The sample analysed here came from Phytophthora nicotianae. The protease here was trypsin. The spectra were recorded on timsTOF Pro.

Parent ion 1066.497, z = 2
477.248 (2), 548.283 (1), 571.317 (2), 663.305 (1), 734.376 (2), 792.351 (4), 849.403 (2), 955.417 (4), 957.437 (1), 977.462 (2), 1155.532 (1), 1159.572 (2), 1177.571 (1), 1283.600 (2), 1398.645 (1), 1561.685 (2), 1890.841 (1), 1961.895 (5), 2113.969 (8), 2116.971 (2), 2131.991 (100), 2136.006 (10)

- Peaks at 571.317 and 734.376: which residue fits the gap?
  For a gap of 163.059, the match is tyrosine (Y), with residue mass 163.063.

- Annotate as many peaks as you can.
  477.248 [y4] | 548.283 [y5 +A] | 663.305 [y6 +D] | 792.351 [y7 +E] | 955.417 [y8 +Y] | 1155.532 [y10 +SL] | 1283.600 [y11 +Q] | 1561.685 [y13 +YD] | 1890.841 [y16 +LSE] | 1961.895 [y17 +A] | 571.317 [b6] | 734.376 [b7 +Y] | 849.403 [b8 +D] | 977.462 [b9 +Q] | 1177.571 [b11 +SL] | 1159.572 [b11-H2O] | 2131.991 [precursor]

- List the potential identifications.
  VAALSEYDQSLYEDASTNR [99%]

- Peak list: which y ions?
  y4, y5, y6, y7, y8, y10, y11, y13, y16 and y17.

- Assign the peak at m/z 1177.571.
  m/z 1177.571 represents b11, namely the first 11 residues (VAALSEYDQSL), charge 1+.

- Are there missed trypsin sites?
  None.